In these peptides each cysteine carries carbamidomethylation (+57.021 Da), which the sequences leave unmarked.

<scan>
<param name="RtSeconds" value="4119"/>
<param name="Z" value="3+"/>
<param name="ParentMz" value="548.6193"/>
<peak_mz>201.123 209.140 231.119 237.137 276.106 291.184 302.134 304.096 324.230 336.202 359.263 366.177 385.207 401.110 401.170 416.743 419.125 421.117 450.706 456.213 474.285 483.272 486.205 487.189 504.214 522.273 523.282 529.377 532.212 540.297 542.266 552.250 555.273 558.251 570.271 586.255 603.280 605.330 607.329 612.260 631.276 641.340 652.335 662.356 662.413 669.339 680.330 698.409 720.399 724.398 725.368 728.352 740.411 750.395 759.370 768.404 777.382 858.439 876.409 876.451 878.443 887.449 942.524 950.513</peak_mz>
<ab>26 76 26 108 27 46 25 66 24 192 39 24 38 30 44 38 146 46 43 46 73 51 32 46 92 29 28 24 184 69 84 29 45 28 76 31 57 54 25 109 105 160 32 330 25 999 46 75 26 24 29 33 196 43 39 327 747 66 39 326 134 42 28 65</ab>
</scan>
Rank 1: HVVFGEVVDGMDIVK
How sure: 50%
Other possibilities: HVVFGEVVDGMDLVK - 50%
Mass alone cannot separate the I and L versions.
Peak identities for the leading candidate: 669.339 -> b6 | 777.382 -> y7 | 662.356 -> y6 | 768.404 -> b7 | 876.451 -> y8 | 740.411 -> a7 | 336.202 -> b3 | 641.340 -> a6 | 419.125 -> int. DGMD | 237.137 -> b2 | 209.140 -> a2 | 474.285 -> y4 | 540.297 -> b5 | 858.439 -> y8-H2O | 304.096 -> int. DGM | 605.330 -> y5 | 483.272 -> b4 | 750.395 -> b7-H2O | 359.263 -> y3 | 759.370 -> y7-H2O | 385.207 -> int. GEVV | 522.273 -> b5-H2O

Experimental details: This sample is of Adineta vaga origin. The sample: material: whole animal soluble protein extract. Protease for the digest: trypsin. The spectra were recorded on timsTOF Pro.